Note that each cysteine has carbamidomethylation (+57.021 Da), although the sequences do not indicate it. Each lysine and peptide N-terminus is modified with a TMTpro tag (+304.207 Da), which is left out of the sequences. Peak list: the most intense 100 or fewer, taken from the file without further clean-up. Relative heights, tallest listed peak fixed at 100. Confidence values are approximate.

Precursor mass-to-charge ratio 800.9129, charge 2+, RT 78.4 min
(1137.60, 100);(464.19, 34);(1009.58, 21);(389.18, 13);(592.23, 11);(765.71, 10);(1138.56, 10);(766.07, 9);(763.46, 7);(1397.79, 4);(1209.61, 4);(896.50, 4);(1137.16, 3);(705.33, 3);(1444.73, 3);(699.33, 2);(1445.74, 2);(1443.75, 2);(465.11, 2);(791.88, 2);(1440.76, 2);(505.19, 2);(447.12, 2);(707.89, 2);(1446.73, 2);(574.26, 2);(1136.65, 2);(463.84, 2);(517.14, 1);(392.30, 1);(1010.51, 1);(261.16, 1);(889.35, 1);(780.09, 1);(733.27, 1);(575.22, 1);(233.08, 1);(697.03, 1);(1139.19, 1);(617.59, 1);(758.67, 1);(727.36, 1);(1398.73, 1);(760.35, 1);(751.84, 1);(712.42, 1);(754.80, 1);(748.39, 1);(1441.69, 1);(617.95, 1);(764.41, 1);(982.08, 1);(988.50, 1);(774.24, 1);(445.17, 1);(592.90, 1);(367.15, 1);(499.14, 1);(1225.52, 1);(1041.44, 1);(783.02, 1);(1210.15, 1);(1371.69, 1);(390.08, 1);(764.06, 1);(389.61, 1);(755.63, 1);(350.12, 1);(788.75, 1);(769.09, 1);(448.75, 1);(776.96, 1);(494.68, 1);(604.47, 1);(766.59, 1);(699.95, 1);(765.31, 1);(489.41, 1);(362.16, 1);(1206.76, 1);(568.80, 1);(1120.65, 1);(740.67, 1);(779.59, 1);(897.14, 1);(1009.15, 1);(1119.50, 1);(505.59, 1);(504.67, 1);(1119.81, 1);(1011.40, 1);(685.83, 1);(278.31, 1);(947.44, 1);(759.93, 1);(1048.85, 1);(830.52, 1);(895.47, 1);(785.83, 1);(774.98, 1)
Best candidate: ALDEYIQPYQG, 99%
Elemental formula: C67[13C]7H110N14[15N]2O23
Precursor mass error: +0.4 ppm
Protein match: Polyketide cyclase (KY5_6658, A0A291QJJ2)
Residues: 77-87
Organism: Streptomyces formicae
Peptide ends: one end was not made by the enzyme
Labelled peaks: y4 at 464.19, y5 at 592.23, b5 at 896.50, b6 at 1009.58, b7 at 1137.60, b9 at 1397.79, y4 iso1 at 465.11, b6 iso1 at 1010.51, b7 iso1 at 1138.56, b9 iso1 at 1398.73

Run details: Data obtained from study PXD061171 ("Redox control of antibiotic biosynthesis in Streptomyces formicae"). Sample: Streptomyces formicae. Recorded for this sample: material: whole-cell biomass; medium: SFM agar; time: 5 days growth. The protein sample was treated with trypsin for digestion. The instrument was Orbitrap Eclipse, and the fragmentation method was CID. Expect fragment mass errors of up to 0.5 m/z.